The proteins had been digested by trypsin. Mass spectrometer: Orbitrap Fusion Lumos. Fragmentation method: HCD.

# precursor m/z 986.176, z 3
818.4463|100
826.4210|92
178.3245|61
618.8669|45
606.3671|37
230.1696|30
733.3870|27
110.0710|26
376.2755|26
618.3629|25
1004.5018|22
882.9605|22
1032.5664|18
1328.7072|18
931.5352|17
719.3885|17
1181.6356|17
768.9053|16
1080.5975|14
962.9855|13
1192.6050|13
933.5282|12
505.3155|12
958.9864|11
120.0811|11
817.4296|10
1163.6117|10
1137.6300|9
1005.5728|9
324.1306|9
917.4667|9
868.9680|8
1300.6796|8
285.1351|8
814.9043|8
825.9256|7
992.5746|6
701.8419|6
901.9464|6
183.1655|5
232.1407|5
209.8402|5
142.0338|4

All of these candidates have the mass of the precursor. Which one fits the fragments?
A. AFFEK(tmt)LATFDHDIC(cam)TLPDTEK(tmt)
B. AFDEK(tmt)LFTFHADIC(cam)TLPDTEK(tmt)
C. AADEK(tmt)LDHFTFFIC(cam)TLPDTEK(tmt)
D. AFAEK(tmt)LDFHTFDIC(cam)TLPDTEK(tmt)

B fits best.

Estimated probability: 0.99
Peak labels: 376.2755 [y1 +K(tmt)]; 505.3155 [y2 +E]; 606.3671 [y3 +T]; 818.4463 [y5 +PD]; 931.5352 [y6 +L]; 1032.5664 [y7 +T]; 1192.6050 [y8 +C(cam)]; 814.9043 [y12++]; 933.5282 [b6]; 1080.5975 [b7 +F]; 1181.6356 [b8 +T]; 1328.7072 [b9 +F]; 733.3870 [b10++ +H]; 768.9053 [b11++ +A]; 826.4210 [b12++ +D]; 882.9605 [b13++ +I]; 962.9855 [b14++ +C(cam)]; 1163.6117 [b8-H2O]; 1004.5018 [b15-H2O++]; 285.1351 [FH internal]; 324.1306 [HAD internal]; 110.0710 [imm H]; 120.0811 [imm F]; 230.1696 [whole tag]